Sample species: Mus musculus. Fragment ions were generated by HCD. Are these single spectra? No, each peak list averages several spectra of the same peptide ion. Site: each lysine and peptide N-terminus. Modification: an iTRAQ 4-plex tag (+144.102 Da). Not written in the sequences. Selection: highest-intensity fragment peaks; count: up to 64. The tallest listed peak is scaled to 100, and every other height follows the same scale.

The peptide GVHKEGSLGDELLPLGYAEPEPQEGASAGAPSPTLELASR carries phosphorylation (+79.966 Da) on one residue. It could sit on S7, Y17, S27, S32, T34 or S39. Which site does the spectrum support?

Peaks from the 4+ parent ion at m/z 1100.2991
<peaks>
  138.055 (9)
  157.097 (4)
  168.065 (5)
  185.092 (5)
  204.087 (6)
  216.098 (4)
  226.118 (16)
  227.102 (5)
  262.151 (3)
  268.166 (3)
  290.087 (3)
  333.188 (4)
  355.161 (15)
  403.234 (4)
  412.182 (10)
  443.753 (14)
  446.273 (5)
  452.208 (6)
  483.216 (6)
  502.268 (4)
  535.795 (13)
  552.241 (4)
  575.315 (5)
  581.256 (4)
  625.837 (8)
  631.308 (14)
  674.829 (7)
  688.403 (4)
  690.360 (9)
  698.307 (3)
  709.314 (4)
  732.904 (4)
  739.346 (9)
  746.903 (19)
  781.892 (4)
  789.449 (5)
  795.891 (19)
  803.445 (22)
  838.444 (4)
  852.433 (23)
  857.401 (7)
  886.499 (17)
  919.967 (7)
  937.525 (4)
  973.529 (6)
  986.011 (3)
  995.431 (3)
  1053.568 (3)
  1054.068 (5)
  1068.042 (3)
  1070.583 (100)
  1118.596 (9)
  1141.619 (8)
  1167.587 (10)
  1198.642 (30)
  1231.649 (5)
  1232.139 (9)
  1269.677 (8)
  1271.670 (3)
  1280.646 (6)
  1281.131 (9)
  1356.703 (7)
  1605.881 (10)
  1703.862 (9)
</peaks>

The position is S7, as in GVHKEGS(ph)LGDELLPLGYAEPEPQEGASAGAPSPTLELASR. Ion(s) b10^2+ at 674.829, b11^2+ at 739.346 and b12^2+ at 795.891: match for S7, no match for Y17. The site that agrees with b11^2+ at 739.346, b12^2+ at 795.891 and y19^2+ at 919.967 is S7 and not S27. The fragment evidence, b12^2+ at 795.891, y10 at 1070.583 and y12 at 1198.642, agrees with S7 but not with S32.

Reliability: firm
Fragment annotation: int. PS-CO = 157.10 | int. PS = 185.09 | int. GAS = 216.10 | int. PQ = 226.12 | int. EP = 227.10 | y2 = 262.15 | int. PLG = 268.17 | y3 = 333.19 | int. EPQ = 355.16 | int. PQEG = 412.18 | y8^2+ = 443.75 | y4 = 446.27 | int. PEPQ = 452.21 | int. PQEGA = 483.22 | int. PLGYA = 502.27 | y10^2+ = 535.80 | y5 = 575.32 | int. PEPQE = 581.26 | b10-H3PO4^2+ = 625.84 | int. PLGYAE = 631.31 | b10^2+ = 674.83 | y6 = 688.40 | b11-H3PO4^2+ = 690.36 | b11^2+ = 739.35 | b12-H3PO4^2+ = 746.90 | y7 = 789.45 | b12^2+ = 795.89 | b13-H3PO4^2+ = 803.45 | b13^2+ = 852.43 | y8 = 886.50 | y19^2+ = 919.97 | y9 = 973.53 | b16^2+ = 986.01 | b18-H3PO4^2+ = 1054.07 | y10 = 1070.58 | b19-H3PO4^2+ = 1118.60 | y11 = 1141.62 | b19^2+ = 1167.59 | y12 = 1198.64 | b21-H3PO4^2+ = 1231.65 | b21-H3PO4^2+ isotope = 1232.14 | y13 = 1269.68 | y14 = 1356.70 | b13-H3PO4 = 1605.88 | b13 = 1703.86